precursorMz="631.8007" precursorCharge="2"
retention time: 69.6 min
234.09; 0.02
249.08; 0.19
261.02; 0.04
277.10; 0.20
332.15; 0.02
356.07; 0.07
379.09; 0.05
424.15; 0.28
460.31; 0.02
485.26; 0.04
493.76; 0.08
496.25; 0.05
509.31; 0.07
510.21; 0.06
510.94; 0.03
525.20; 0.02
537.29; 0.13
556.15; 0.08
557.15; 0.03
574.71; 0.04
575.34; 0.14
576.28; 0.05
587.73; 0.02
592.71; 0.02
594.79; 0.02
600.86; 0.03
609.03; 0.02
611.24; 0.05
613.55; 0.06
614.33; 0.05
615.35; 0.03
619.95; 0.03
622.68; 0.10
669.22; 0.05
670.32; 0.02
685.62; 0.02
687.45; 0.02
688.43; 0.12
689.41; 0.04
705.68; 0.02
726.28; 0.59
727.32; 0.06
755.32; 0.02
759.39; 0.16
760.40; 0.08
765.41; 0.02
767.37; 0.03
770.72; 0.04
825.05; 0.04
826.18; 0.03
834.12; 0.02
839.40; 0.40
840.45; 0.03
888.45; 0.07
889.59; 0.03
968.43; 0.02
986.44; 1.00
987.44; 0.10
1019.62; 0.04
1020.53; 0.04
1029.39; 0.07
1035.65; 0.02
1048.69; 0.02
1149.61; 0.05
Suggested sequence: IYFLN(deam)DFDSK
Certainty: 0.99
Mods: deamidation on N5 | Chemical formula: C60H83N11O19 | Mass error: +0.1 ppm | Intensity explained: 68% | Source protein: Long-chain acyl-CoA synthetase (SAMN02745229_02182, A0A1M5ZE16) | Residues: 129-138 | Taxon: Butyrivibrio fibrisolvens | Stretches of unproven order: F7-D8, S9-K10
Peak identities: y2 +SK 234.09, y4 +FD 496.25, y5 +D 611.24, y6 +N(deam) 726.28, y7 +L 839.40, y8 +F 986.44, y8(2+) 493.76, y9 +Y 1149.61, y9(2+) 575.34, b2 +IY 277.10, b3 +F 424.15, b4 +L 537.29, b6 +N(deam)D 767.37, b8 +FD 1029.39, y3-NH3 332.15, y8-H2O 968.43, a2 249.08, a4 509.31, precursor-H2O(2+) 622.68, y6 13C 727.32, y7 13C 840.45, y8 13C 987.44

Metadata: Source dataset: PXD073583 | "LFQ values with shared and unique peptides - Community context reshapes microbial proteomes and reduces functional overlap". The digest was prepared with trypsin. Fragmentation used: CID. Fragment m/z values are accurate only to about 0.5.